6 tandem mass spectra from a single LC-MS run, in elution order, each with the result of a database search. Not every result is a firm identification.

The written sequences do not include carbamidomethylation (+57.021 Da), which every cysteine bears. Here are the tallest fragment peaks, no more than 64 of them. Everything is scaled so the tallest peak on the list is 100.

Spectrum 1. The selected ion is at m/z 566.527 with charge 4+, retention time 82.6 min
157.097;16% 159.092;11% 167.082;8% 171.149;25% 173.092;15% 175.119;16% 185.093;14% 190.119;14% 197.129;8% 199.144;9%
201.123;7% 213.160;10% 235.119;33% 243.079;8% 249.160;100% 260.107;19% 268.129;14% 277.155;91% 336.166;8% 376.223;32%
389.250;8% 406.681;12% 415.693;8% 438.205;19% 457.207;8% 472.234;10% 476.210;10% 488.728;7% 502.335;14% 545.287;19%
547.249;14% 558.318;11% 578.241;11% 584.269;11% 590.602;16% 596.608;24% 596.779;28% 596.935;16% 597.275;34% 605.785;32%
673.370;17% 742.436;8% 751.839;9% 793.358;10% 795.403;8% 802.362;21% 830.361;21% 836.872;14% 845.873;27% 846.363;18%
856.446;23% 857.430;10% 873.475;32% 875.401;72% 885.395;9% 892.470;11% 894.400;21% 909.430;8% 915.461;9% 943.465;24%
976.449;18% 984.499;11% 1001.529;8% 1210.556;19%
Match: YLVVPSTYEPHTPGHFMMR picked at isotope +1 (high, 99%)
Fragment assignments:
157.097	int PS-CO
167.082	int PS-H2O
171.149	int VV-CO
175.119	y1
185.093	int PS
197.129	int VP
199.144	int VV
213.160	int LV
235.119	int PH
249.160	a2
277.155	b2
336.166	int PHT
376.223	b3
438.205	y7(2+)
488.728	y8(2+)
584.269	y4
596.608	y15(3+)
596.779	y10-H2O(2+)
597.275	y10-NH3(2+)
605.785	y10(2+)
751.839	y12(2+)
793.358	y13-H2O(2+)
802.362	y13(2+)
836.872	y14-H2O(2+)
845.873	y14(2+)
875.401	y7
885.395	y15-H2O(2+)
894.400	y15(2+)
976.449	y8
1210.556	y10

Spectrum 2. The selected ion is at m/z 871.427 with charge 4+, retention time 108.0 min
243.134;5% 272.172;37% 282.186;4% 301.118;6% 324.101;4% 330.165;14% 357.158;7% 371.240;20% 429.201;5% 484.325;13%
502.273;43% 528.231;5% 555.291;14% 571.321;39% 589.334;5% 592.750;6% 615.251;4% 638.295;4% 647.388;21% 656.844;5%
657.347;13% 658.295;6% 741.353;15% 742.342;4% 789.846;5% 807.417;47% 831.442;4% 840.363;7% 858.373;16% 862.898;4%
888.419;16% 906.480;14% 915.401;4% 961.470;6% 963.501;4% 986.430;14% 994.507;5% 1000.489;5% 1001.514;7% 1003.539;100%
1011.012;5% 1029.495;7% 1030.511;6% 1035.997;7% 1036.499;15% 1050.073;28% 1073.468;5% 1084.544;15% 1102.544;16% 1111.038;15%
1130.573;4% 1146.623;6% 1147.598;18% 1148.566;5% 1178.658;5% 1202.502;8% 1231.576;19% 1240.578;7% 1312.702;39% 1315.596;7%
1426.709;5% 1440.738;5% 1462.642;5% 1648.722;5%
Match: FSHDQGSVGASELFDAKPALYN(+0.98)GSPVCYIVPR (fairly high, 90%)
Fragment assignments:
243.134	int EL
272.172	y2
324.101	int CY
330.165	int SEL
357.158	int PVC
371.240	y3
484.325	y4
502.273	y8(2+)
528.231	b11-H2O(2+)
592.750	b12-H2O(2+)
615.251	b5
647.388	y5
658.295	b13(2+)
807.417	y6
840.363	b8-H2O
858.373	b8
906.480	y7
915.401	b9
986.430	b10
1003.539	y8
1011.012	y18(2+)
1029.495	b20(2+)
1073.468	b11
1084.544	y19(2+)
1111.038	b21(2+)
1130.573	y10-NH3
1147.598	y10
1202.502	b12
1231.576	b24-H2O(2+)
1240.578	b24(2+)
1315.596	b13
1462.642	b14
1648.722	b16

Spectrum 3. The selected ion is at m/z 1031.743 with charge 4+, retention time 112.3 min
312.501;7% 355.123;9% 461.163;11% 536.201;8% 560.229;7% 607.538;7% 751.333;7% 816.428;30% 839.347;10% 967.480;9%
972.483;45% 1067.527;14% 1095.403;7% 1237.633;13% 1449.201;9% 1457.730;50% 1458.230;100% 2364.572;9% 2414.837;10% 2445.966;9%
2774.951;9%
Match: SGNSDVYENEIPGGQYTNLHFQAYSLGLSDQFSDIKK picked at isotope +2 (low, 60%)
Fragment assignments:
461.163	b5
560.229	b6
1067.527	y9
1095.403	b10
1237.633	y11
1449.201	y26-NH3(2+)
1457.730	y26(2+)
1458.230	y26(2+) isotope

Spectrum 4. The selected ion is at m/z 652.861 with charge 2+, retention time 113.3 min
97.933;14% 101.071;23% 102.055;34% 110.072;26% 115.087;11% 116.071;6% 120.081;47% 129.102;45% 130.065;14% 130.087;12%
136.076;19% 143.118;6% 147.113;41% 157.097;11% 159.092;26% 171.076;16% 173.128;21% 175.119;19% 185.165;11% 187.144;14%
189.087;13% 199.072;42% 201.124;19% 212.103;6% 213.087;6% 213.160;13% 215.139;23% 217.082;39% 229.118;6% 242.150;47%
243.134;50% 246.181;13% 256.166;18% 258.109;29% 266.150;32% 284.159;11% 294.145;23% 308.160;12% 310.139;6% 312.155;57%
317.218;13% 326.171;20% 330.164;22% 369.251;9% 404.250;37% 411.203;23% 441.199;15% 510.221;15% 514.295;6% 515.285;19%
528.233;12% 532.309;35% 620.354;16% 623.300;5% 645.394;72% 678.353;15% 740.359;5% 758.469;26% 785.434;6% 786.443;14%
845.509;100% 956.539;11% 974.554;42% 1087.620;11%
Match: ESLESLLQSAVK picked at isotope +1 (high, 99%)
Fragment assignments:
101.071	immonium Q
102.055	a1
129.102	y1-H2O
130.087	y1-NH3
147.113	y1
173.128	int SL-CO
189.087	a2
199.072	b2-H2O
201.124	int SL
215.139	int LE-CO
217.082	b2
242.150	int LQ
243.134	int LE
246.181	y2
312.155	b3-H2O
317.218	y3
330.164	b3
404.250	y4
441.199	b4-H2O
514.295	y5-H2O
515.285	y5-NH3
528.233	b5-H2O
532.309	y5
645.394	y6
845.509	y8
956.539	y9-H2O
974.554	y9

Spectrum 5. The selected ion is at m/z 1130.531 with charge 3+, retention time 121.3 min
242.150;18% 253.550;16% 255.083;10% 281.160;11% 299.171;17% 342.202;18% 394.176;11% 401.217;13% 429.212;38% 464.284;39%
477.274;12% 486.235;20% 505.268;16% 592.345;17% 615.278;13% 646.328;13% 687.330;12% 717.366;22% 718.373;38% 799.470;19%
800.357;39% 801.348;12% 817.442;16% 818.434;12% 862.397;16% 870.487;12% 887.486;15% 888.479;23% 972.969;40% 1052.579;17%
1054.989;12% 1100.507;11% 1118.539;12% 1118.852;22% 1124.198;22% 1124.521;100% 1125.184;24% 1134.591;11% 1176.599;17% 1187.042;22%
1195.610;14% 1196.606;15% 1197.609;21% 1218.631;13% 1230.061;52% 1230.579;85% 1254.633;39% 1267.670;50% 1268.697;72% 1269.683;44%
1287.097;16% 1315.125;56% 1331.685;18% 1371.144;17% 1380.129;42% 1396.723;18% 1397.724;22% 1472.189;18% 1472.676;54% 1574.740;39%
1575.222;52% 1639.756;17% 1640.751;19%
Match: QLGFGEQGISTYYSSNCNKSDAEFIQGFLK picked at isotope +1 (fairly high, 85%)
Fragment assignments:
242.150	b2
281.160	b3-H2O
299.171	b3
429.212	b4-NH3
464.284	y4
486.235	b5-NH3
592.345	y5
615.278	b6-NH3
800.357	b8-NH3
972.969	y17(2+)
1052.579	y9
1118.539	b11
1124.198	precursor-H2O(3+)
1124.521	precursor-NH3(3+)
1230.061	y21(2+)
1254.633	y11
1315.125	y23(2+)
1472.189	y26(2+)

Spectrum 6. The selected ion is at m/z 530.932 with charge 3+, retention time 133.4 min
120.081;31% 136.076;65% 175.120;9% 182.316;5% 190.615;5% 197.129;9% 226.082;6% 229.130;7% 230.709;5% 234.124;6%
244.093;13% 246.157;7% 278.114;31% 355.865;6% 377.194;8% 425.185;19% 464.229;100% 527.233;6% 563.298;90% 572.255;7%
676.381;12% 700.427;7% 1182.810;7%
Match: YNFFVNELVSMAR picked at isotope +1 (high, 99%)
Fragment assignments:
120.081	immonium F
136.076	immonium Y
175.120	y1
226.082	int NE-H2O
229.130	y2-NH3
244.093	int NE
246.157	y2
278.114	b2
377.194	y3
425.185	b3
464.229	y4
563.298	y5
572.255	b4
676.381	y6

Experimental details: The sample was obtained from Nematostella vectensis. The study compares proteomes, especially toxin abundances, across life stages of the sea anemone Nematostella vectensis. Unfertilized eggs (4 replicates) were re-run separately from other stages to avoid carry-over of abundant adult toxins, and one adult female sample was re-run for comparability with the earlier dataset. Enzyme used for proteolysis: trypsin. Data were collected with HCD fragmentation on Q Exactive.